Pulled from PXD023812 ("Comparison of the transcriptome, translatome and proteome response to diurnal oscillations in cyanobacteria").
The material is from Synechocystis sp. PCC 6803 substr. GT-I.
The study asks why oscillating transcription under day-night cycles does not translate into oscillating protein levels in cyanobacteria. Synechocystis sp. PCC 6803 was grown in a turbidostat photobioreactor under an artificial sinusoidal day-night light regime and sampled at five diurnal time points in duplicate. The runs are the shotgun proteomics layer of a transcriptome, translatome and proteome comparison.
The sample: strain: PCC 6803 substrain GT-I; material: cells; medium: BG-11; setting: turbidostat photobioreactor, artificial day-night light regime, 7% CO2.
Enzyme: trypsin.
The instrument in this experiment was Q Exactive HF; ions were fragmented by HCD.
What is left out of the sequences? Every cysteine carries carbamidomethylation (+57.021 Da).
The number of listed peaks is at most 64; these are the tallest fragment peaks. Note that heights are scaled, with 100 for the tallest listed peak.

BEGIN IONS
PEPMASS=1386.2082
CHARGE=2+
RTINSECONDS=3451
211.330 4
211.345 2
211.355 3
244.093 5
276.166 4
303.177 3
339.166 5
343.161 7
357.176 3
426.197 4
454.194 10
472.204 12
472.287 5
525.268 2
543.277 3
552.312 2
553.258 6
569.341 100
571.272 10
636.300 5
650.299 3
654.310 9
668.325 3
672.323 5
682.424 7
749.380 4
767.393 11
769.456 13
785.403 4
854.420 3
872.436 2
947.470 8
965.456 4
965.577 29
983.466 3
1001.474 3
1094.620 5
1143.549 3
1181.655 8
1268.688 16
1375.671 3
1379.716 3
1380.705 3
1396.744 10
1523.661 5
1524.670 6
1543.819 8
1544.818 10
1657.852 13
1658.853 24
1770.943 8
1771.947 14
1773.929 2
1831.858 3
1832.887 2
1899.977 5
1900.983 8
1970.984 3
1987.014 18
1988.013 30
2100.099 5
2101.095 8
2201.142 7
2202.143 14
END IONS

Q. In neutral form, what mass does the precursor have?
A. The value is 2770.402 Da, the product of (m/z − 1.00728) and 2.

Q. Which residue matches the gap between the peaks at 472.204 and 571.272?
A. Between the peaks lies a gap of 99.068, matching valine (V), for which the residue mass is 99.068.

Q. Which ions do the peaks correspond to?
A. int. QD at 244.093, y2 at 276.166, b3-H2O at 339.166, int. VQD at 343.161, b3 at 357.176, b4-H2O at 454.194, b4 at 472.204, y4 at 472.287, a5 at 543.277, y5-NH3 at 552.312, b5-H2O at 553.258, y5 at 569.341, b5 at 571.272, b6-H2O at 654.310, b6 at 672.323, y6 at 682.424, b7-H2O at 767.393, y7 at 769.456, b7 at 785.403, b8-H2O at 854.420, b8 at 872.436, y9 at 965.577, b9-H2O at 983.466, b9 at 1001.474, y10 at 1094.620, y11 at 1181.655, y12 at 1268.688, b12 at 1375.671, y13-NH3 at 1379.716, y13 at 1396.744, y14 at 1543.819, y14 iso1 at 1544.818, y15 at 1657.852, y15 iso1 at 1658.853, y16 at 1770.943, y16 iso1 at 1771.947, y17 at 1899.977, y17 iso1 at 1900.983, y18 at 1987.014, y18 iso1 at 1988.013, y19 at 2100.099, y19 iso1 at 2101.095, y20 at 2201.142, y20 iso1 at 2202.143

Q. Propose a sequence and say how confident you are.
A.
  EVQDVTISEINFQSSEPVSLPPVTR - 99%

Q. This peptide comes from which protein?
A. Sll1338 protein (sll1338, P74534), residues 142 to 166.

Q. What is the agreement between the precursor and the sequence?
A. The mass error is -0.2 ppm, as the calculated m/z is 1386.2085.